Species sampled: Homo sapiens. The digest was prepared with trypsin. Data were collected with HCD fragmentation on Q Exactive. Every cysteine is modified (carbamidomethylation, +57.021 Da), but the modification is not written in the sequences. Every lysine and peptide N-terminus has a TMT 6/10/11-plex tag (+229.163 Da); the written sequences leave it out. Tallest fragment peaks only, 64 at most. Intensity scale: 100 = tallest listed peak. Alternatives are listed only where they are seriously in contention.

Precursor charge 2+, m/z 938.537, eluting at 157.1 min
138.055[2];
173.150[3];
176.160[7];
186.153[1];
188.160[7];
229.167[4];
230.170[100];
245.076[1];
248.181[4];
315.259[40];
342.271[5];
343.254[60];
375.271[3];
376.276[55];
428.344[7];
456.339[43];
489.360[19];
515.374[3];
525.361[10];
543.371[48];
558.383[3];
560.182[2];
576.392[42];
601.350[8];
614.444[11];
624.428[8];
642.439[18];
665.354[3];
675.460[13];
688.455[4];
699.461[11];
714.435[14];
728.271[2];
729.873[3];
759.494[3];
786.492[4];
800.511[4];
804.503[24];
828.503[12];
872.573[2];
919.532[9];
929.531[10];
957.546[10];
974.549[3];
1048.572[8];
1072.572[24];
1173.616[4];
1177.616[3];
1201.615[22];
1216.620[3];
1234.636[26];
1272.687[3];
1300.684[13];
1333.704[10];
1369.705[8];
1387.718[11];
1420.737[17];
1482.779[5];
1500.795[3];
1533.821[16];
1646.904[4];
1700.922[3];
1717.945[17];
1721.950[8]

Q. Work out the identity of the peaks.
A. whole tag 230.17 | int(ED) 245.08 | a(1) 315.26 | b(1) 343.25 | y(1) 376.28 | a(2) 428.34 | b(2) 456.34 | y(2) 489.36 | a(3) 515.37 | b(3)-H2O 525.36 | b(3) 543.37 | y(3)-H2O 558.38 | y(3) 576.39 | a(4) 614.44 | b(4)-H2O 624.43 | b(4) 642.44 | y(4) 675.46 | b(5) 699.46 | y(5)-H2O 786.49 | a(6) 800.51 | y(5) 804.50 | b(6) 828.50 | y(6) 919.53 | parent-H2O 2+ 929.53 | b(7) 957.55 | y(7) 1048.57 | b(8) 1072.57 | a(9) 1173.62 | y(8) 1177.62 | b(9) 1201.62 | y(9)-H2O 1216.62 | y(9) 1234.64 | a(10) 1272.69 | b(10) 1300.68 | y(10) 1333.70 | b(11)-H2O 1369.71 | b(11) 1387.72 | y(11) 1420.74 | b(12)-H2O 1482.78 | b(12) 1500.80 | y(12) 1533.82

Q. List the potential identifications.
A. ILSVGEEDEVSIK
Confidence in the match: 0.99

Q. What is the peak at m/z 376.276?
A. m/z: 376.276 | Ion: y(1) | Description: the last residue (K), charge 1+

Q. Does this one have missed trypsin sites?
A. It has none.

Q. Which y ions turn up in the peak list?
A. y1, y2, y3, y4, y5, y6, y7, y8, y9, y10, y11 and y12.

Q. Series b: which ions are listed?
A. b1, b2, b3, b4, b5, b6, b7, b8, b9, b10, b11 and b12.